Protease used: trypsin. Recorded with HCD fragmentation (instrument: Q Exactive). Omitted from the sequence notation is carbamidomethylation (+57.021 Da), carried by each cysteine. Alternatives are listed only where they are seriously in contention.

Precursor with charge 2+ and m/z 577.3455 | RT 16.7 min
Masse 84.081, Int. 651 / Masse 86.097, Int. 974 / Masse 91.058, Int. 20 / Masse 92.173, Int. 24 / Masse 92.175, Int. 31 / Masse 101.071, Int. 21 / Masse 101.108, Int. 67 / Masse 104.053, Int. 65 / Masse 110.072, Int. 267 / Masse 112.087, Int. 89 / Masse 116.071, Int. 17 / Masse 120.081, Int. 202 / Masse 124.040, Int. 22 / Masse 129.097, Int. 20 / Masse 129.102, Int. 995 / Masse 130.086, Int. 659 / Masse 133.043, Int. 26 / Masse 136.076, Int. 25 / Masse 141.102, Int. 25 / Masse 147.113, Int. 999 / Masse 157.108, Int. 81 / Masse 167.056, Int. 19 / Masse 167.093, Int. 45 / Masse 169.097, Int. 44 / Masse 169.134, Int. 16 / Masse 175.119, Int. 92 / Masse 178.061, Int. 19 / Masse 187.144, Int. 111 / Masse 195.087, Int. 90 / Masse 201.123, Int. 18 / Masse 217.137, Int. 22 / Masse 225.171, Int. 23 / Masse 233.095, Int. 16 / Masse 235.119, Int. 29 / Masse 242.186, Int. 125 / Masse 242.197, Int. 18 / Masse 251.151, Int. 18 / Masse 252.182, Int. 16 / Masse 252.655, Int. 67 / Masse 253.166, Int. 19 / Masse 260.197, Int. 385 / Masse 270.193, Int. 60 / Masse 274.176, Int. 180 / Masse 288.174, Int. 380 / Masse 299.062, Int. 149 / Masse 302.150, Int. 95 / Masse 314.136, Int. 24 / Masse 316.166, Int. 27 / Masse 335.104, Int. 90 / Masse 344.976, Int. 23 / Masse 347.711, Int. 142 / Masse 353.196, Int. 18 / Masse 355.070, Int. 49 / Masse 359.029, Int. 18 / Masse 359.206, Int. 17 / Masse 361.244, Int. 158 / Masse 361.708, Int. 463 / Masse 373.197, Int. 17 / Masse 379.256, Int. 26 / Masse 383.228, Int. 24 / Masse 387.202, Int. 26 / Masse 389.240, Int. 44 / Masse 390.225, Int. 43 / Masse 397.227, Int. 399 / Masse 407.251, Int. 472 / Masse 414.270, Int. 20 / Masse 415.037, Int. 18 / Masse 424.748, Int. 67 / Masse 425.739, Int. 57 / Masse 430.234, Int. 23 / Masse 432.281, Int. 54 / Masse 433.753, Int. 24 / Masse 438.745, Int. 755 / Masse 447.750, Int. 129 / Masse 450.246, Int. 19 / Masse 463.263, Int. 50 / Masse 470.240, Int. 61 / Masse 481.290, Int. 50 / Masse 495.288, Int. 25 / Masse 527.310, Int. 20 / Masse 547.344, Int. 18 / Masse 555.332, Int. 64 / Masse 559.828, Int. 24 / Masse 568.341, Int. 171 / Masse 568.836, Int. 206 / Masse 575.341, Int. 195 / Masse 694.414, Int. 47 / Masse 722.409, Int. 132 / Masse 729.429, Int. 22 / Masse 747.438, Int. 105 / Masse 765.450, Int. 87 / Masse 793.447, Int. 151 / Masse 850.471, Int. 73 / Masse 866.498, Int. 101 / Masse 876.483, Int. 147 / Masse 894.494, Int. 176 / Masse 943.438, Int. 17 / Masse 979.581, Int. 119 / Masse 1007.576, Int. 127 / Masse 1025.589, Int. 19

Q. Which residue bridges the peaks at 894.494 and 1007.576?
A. Taking the difference yields 113.082, in agreement with leucine or isoleucine (L/I), residue mass 113.084.

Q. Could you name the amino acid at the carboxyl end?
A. Lysine [K].

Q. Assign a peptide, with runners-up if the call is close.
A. RLHPAFATLK
Estimated confidence: very strong, 99%

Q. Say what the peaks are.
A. imm(K-NH3) at 84.08; imm(L/I) at 86.10; imm(K) at 101.11; imm(H) at 110.07; imm(R-NH3) at 112.09; imm(F) at 120.08; y1-H2O at 129.10; y1-NH3 at 130.09; int PA-CO at 141.10; y1 at 147.11; int PA at 169.10; int HP at 235.12; y2-H2O at 242.19; a2 at 242.20; int LH at 251.15; b2-H2O at 252.18; b2-NH3 at 253.17; y2 at 260.20; b2 at 270.19; b5++ at 288.17; int PAF at 316.17; b6-NH3++ at 353.20; y3 at 361.24; b6++ at 361.71; a3 at 379.26; int PAFA at 387.20; b3-H2O at 389.24; b3-NH3 at 390.23; b7++ at 397.23; b3 at 407.25; y4-H2O at 414.27; y4 at 432.28; b8-H2O++ at 438.75; b8++ at 447.75; b9-H2O++ at 495.29; a5 at 547.34; prec-H2O++ at 568.34; prec-NH3++ at 568.84; b5 at 575.34; a6 at 694.41; b6 at 722.41; y7-H2O at 729.43; y7 at 747.44; a7 at 765.45; b7 at 793.45; a8 at 866.50; b8-H2O at 876.48; b8 at 894.49; a9 at 979.58; b9 at 1007.58

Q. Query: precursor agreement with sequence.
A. The mass error is -0.3 ppm, as the calculated m/z is 577.3457.

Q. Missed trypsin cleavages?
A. Total missed: 1 (after R1).

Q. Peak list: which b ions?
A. b2, b3, b5, b6, b7, b8 and b9.

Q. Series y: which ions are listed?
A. y1, y2, y3, y4 and y7.